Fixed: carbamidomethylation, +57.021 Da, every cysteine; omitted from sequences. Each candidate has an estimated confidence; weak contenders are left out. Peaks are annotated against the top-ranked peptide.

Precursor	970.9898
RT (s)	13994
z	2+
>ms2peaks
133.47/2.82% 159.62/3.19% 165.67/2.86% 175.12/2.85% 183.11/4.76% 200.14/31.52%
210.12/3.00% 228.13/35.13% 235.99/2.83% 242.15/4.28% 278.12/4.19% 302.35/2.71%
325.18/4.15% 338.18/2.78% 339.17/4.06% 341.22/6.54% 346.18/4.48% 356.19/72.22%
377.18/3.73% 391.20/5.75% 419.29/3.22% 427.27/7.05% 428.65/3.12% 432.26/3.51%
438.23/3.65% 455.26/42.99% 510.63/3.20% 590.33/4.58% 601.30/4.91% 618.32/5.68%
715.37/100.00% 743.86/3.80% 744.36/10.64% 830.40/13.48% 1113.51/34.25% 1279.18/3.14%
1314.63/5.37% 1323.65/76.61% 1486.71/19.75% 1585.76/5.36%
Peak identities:
y1+ +R	175.12
y4+ +TVG	432.26
y8+	830.40
y11+ +PAD	1113.51
y14+ +YPL	1486.71
y14++	743.86
b2+ +NL	228.13
b3+ +Q	356.19
b4+ +V	455.26
b5+ +Y	618.32
b6+ +P	715.37
b12+	1323.65
b2-H2O+	210.12
b3-H2O+	338.18
b3-NH3+	339.17
b4-NH3+	438.23
b5-NH3+	601.30
a2+	200.14
a4+	427.27
a5+	590.33
int. LQ	242.15
int. LQV	341.22
int. QVY	391.20
Candidate sequences:
  NLQVYPLPADDPGETVGR (prob. 99%)
Monoisotopic mass: 1939.9640 Da
Precursor mass error: +0.6 ppm
Protein match: Uncharacterized protein (TRIADDRAFT_58711, B3S3G3)
Precursor neutral mass: 1939.965 Da

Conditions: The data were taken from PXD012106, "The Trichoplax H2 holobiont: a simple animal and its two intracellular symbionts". The sample material stems from Trichoplax sp. H2. Sample details: material: whole animals. Digestion of the proteins employed trypsin. Mass spectrometer Q Exactive, fragmentation HCD.